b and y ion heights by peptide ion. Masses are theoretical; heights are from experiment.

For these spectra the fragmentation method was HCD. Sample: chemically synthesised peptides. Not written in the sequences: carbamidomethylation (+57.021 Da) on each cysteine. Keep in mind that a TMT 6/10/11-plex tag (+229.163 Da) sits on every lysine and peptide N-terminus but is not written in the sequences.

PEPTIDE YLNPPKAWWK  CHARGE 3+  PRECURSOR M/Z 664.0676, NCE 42
376.2757 52 y_1
393.2336 100 b_1
506.3176 48 b_2
562.3550 38 y_2
586.3656 11 b_6++
588.8683 3 y_5++
620.3605 69 b_3
621.8842 9 b_7++
637.3947 22 y_6++
685.9211 50 y_7++
714.9238 4 b_8++
717.4133 5 b_4
742.9426 6 y_8++
748.4344 22 y_3
799.4846 2 y_9++
807.9635 1 b_9++
819.4715 18 y_4
1176.7294 2 y_5
1273.7821 5 y_6
1370.8348 3 y_7

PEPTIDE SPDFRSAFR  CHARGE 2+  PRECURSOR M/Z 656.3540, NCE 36
175.1190 43 y_1
317.2022 46 b_1
322.1874 4 y_2
392.2166 39 y_6++
393.2245 6 y_3
416.7294 7 b_5++
460.2454 2 b_6++
480.2565 16 y_4
495.7639 2 b_7++
498.2565 11 y_8++
529.2819 100 b_3
569.2982 11 b_8++
636.3576 2 y_5
676.3503 7 b_4
783.4260 43 y_6
832.4515 4 b_5
898.4530 1 y_7
990.5206 3 b_7
995.5057 14 y_8
1137.5890 29 b_8

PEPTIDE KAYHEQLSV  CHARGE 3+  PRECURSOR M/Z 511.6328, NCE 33
118.0863 10 y_1
205.1183 38 y_2
318.2024 3 y_3
329.7362 3 b_2++
411.2679 19 b_3++
479.7974 62 b_4++
544.3187 100 b_5++
587.4281 1 b_1
608.3480 80 b_6++
664.8900 12 b_7++
708.4060 3 b_8++
821.5286 3 b_3

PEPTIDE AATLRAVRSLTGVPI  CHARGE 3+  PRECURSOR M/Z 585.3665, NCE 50
132.1019 2 y_1
229.1547 100 y_2
301.2073 15 b_1
371.7423 7 b_5++
372.2444 16 b_2
407.2608 3 b_6++
456.7950 5 b_7++
473.2921 22 b_3
534.8456 3 b_8++
578.3616 2 b_9++
584.8617 1 y_11++
586.3762 10 b_4
599.3763 2 y_6
634.9036 1 b_10++
641.4037 4 y_12++
685.4275 6 b_11++
691.9276 8 y_13++
713.9382 4 b_12++
742.4773 3 b_5
912.5828 2 b_7
1012.6149 2 y_10

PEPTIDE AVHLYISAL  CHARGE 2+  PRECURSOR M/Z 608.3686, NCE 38
132.1019 4 y_1
203.1390 5 y_2
290.1711 2 y_3
301.2073 4 b_1
325.7130 100 b_4++
400.2757 21 b_2
407.2447 45 b_5++
463.7867 4 b_6++
507.3027 5 b_7++
537.3347 80 b_3
542.8213 1 b_8++
650.4187 29 b_4
813.4821 9 b_5

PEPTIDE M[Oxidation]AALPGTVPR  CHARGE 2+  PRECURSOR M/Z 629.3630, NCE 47
175.1190 64 y_1
272.1717 100 y_2
313.6847 2 y_6++
371.2401 22 y_3
377.2056 12 b_1
448.2427 12 b_2
472.2878 7 y_4
519.2798 21 b_3
529.3093 5 y_5
626.3621 36 y_6
632.3639 12 b_4
739.4461 9 y_7
786.4381 2 b_6
810.4832 14 y_8
881.5203 28 y_9

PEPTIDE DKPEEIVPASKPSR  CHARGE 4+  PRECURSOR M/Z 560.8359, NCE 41
175.1190 17 y_1
345.1971 28 b_1
351.7312 17 b_2++
358.7345 2 y_4++
359.2037 13 y_3
400.2575 2 b_3++
402.2505 3 y_5++
437.7690 3 y_6++
438.2644 1 y_10+++
464.7788 26 b_4++
486.2954 52 y_7++
529.3001 100 b_5++
535.8296 10 y_8++
585.8422 54 b_6++
592.3716 5 y_9++
628.0466 5 b_11+++
632.7155 10 y_13+++
635.3764 26 b_7++
656.8929 4 y_10++
683.9028 1 b_8++
689.4082 9 b_13+++
702.4550 3 b_2
716.4617 2 y_4
719.4213 2 b_9++
721.4142 1 y_11++
769.9406 8 y_12++
803.4937 5 y_5
874.5308 6 y_6
971.5836 59 y_7
1057.5930 6 b_5
1070.6520 8 y_8
1170.6770 4 b_6
1183.7361 2 y_9
1269.7455 3 b_7
1312.7786 2 y_10
1441.8212 1 y_11
1538.8740 3 y_12

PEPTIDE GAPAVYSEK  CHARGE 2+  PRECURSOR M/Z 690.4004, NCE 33
287.1917 16 b_1
358.2288 82 b_2
376.2757 62 y_1
505.3183 13 y_2
526.3187 17 b_4
592.3503 31 y_3
625.3871 38 b_5
755.4137 36 y_4
788.4504 14 b_6
854.4821 10 y_5
1004.5250 13 b_8
1022.5720 100 y_7

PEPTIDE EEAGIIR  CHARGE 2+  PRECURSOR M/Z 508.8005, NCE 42
175.1190 94 y_1
288.2030 6 y_2
359.2128 15 b_1
401.2871 2 y_3
458.3085 4 y_4
488.2554 19 b_2
529.3456 24 y_5
559.2925 14 b_3
616.3140 100 b_4
658.3882 16 y_6
729.3980 41 b_5